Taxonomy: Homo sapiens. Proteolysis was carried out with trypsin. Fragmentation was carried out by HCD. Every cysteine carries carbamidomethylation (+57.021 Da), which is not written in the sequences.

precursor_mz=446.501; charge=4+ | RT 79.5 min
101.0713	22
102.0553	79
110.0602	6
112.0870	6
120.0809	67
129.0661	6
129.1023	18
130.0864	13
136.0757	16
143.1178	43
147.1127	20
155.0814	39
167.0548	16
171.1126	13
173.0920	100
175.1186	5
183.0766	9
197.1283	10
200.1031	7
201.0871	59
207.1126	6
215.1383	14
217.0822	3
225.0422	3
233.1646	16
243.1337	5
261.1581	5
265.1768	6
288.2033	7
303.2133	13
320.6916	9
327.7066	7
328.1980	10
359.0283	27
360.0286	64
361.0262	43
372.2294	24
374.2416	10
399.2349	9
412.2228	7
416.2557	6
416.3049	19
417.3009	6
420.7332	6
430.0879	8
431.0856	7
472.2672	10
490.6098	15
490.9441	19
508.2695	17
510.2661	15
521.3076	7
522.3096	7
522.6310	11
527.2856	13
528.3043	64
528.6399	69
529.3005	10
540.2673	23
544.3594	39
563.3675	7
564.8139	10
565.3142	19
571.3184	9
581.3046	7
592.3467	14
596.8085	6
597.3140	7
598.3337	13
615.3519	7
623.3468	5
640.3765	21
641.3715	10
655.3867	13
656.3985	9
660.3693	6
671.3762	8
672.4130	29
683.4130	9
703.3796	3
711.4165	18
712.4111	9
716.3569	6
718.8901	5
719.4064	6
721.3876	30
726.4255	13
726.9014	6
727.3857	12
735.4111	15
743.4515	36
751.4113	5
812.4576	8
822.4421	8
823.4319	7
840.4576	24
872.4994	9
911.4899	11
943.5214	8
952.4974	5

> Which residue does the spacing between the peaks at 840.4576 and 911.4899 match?
Taking the difference yields 71.0323, in agreement with alanine (A), residue mass 71.0371.

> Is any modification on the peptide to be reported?
No, nothing to report.

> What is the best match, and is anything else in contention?
* AELERLQAEAQQLRK [99%]

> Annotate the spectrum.
y1 (147.1127) | y2 (303.2133) | y4 (544.3594) | y5 (672.4130) | y6 (743.4515) | y6^2 (372.2294) | y7 (872.4994) | y8 (943.5214) | y8^2 (472.2672) | y12^2 (735.4111) | y12^3 (490.6098) | y13^3 (528.3043) | y14^3 (571.3184) | b2 (201.0871) | b7 (840.4576) | b7^2 (420.7332) | b8 (911.4899) | y1-H2O (129.1023) | y1-NH3 (130.0864) | y5-NH3 (655.3867) | y5-NH3^2 (328.1980) | y6-NH3 (726.4255) | y12-NH3^2 (726.9014) | b2-H2O (183.0766) | b5-H2O (581.3046) | b7-H2O (822.4421) | b7-NH3 (823.4319) | b7-NH3^2 (412.2228) | a2 (173.0920) | a7 (812.4576) | internal LER (399.2349) | imm(Q) (101.0713) | imm(E) (102.0553) | imm(R-NH3) (112.0870) | y12^3+i (490.9441) | y13^3+i (528.6399)